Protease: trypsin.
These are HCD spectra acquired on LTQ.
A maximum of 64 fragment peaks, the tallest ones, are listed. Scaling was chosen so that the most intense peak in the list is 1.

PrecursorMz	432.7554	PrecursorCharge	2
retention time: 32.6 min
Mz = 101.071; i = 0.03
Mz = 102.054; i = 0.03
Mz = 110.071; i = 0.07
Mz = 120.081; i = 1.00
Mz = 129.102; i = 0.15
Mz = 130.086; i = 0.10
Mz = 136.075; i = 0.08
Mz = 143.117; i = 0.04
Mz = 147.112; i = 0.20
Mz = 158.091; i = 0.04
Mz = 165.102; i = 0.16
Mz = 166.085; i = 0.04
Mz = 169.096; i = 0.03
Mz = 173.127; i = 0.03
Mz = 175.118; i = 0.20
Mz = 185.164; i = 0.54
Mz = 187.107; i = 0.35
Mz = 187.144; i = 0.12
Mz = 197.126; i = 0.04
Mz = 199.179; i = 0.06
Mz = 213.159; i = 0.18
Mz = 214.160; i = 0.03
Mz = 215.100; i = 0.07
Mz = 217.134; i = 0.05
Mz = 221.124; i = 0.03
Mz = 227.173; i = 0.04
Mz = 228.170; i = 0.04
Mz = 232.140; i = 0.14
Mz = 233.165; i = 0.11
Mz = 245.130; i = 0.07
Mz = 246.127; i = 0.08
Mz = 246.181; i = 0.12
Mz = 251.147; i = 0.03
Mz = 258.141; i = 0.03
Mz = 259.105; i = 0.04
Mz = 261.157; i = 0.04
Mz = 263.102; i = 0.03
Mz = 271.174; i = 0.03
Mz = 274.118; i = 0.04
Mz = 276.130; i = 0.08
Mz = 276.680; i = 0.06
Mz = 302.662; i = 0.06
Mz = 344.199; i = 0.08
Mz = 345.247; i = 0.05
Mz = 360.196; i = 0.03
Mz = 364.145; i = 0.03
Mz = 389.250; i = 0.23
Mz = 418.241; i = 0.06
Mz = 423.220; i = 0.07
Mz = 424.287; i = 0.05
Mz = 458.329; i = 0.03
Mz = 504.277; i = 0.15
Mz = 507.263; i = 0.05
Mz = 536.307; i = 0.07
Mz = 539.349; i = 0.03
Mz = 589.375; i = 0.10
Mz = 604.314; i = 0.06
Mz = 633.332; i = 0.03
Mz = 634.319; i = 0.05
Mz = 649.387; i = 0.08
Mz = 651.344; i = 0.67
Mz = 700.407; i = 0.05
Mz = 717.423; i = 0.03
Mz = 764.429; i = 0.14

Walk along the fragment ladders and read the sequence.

The neutral mass is 863.496 Da for the 2+ precursor at m/z 432.7554.

y ions in order from the C-terminus, measured from water plus a proton (19.018):
y1 147.112: +128.094 = K
y2 246.181: +99.069 = V
y3 345.247: +99.066 = V
y4 458.329: +113.082 = L/I
y5 589.375: +131.046 = M
y6 717.423: +128.048 = Q
From the end of the y ladder to the whole peptide (MH+): 147.08 = F

This spectrum was matched to FQMIVVK, which has a computed mass of 863.494 Da. These steps cannot tell L from I.

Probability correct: 98%
Peak labels:
120.081  immonium F
147.112  y1
129.102  y1-H2O
246.181  y2
130.086  y1-NH3
589.375  y5
276.130  b2
344.199  internal MIV
345.247  y3
700.407  y6-NH3
259.105  b2-NH3
228.170  y2-H2O
101.071  immonium Q
458.329  y4
717.423  y6
Apparently also in the isolation window: VLFDTLR (2+, m/z 432.25): y1 175.118, b2 213.159, y3 389.250, y4 504.277, y5 651.344, y6 764.429